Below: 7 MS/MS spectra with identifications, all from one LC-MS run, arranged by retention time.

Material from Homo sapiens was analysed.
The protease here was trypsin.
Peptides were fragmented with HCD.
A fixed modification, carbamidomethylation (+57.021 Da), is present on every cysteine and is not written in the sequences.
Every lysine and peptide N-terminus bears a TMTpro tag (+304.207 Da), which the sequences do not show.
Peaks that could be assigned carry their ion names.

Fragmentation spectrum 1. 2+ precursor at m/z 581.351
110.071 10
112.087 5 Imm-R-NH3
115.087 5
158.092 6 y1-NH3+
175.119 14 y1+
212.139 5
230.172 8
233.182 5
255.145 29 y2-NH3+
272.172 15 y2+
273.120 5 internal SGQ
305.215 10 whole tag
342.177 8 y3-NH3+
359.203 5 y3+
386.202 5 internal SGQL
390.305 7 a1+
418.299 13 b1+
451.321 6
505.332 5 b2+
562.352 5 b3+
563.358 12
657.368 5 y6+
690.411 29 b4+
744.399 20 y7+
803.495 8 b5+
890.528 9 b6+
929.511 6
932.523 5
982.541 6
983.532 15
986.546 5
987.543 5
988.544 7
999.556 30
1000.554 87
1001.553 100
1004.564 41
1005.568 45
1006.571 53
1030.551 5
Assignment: ISGQLSPR
Estimated confidence: 99%
Next best: n/a
Source protein: DDB1- and CUL4-associated factor 15 (DCAF15, Q66K64)

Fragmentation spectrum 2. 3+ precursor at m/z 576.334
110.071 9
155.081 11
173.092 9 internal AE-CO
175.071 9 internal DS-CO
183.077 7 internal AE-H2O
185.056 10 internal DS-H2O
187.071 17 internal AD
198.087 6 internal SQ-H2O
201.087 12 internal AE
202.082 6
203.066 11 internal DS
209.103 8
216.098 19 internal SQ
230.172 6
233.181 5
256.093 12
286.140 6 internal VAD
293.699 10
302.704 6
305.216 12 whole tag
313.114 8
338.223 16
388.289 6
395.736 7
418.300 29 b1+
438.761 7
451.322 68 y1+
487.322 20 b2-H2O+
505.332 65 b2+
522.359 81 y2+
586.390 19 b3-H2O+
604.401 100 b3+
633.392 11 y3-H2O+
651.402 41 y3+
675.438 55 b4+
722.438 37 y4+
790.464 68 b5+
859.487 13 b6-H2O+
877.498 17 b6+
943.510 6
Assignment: LSVADSQAEAK
Estimated confidence: 99%
Next best: n/a
Source protein: Stalled ribosome sensor GCN1 (GCN1, Q92616)

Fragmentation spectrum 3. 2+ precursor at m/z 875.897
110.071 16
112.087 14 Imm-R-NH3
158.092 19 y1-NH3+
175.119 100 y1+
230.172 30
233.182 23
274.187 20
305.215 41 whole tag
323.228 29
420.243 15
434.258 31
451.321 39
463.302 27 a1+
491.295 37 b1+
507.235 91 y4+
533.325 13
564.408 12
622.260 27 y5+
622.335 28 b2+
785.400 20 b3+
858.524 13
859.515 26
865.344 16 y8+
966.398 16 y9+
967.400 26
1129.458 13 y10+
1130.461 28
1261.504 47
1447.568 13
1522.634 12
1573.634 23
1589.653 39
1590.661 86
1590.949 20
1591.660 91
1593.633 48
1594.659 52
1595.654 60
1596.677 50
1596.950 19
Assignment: WMYTGGEDCTAR
Estimated confidence: 99%
Next best: n/a
Source protein: Target of rapamycin complex subunit LST8 (MLST8, Q9BVC4)

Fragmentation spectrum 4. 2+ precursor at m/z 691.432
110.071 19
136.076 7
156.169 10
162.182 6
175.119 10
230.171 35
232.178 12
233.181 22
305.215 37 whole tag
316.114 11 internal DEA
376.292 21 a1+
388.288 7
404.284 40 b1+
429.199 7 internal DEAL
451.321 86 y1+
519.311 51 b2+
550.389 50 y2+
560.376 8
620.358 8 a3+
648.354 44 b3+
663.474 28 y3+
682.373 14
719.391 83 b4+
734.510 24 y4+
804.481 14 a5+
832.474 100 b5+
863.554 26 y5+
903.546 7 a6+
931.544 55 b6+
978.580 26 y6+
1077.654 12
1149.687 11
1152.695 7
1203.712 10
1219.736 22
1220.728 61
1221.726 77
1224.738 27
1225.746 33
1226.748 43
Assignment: VDEALVK
Estimated confidence: 90%
Next best: VDEAIVK (prob. 10%)
The sequence fits with Ile and with Leu.

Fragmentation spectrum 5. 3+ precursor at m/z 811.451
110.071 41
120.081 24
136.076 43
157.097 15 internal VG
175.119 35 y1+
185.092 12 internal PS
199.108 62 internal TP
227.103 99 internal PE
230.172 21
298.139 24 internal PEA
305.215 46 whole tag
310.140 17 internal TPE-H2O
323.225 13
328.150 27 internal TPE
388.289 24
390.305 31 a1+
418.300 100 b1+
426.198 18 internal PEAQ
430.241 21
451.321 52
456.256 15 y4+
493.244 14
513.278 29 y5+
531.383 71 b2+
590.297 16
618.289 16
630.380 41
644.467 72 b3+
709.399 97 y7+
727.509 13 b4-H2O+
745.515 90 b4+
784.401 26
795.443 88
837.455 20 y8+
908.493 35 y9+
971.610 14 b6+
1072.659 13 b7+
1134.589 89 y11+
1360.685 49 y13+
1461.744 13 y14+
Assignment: LIITPETPEPEAQPVGPPSR
Estimated confidence: 99%
Next best: n/a
Source protein: Inositol-trisphosphate 3-kinase C (ITPKC, Q96DU7)

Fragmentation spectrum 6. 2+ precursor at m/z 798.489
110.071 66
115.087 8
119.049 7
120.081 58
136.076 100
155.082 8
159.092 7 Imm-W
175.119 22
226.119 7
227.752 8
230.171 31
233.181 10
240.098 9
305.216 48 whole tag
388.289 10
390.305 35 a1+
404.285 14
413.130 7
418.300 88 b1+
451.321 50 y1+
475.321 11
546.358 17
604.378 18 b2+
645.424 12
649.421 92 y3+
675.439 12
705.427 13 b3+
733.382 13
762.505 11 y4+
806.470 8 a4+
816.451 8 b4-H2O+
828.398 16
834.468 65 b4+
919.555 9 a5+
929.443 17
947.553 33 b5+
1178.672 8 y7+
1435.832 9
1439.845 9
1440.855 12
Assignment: LWTEIPTK
Estimated confidence: 99%
Next best: n/a
Source protein: Inositol 1,4,5-trisphosphate-gated calcium channel ITPR2 (ITPR2, Q14571)

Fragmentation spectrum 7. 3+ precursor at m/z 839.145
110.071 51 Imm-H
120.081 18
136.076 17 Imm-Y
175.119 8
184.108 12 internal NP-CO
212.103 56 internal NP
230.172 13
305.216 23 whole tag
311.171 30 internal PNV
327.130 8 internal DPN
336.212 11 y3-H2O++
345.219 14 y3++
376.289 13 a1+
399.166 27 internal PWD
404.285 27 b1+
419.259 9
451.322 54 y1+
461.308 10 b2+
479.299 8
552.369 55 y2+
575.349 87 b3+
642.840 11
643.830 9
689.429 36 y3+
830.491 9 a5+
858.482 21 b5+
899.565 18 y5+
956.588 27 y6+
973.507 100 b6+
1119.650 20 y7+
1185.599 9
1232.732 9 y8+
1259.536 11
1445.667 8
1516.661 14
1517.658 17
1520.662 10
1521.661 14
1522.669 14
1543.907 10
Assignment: VGNPWDPNVLYGPLHTK
Estimated confidence: 90%
Next best: n/a
Source protein: Alpha-aminoadipic semialdehyde dehydrogenase (ALDH7A1, P49419)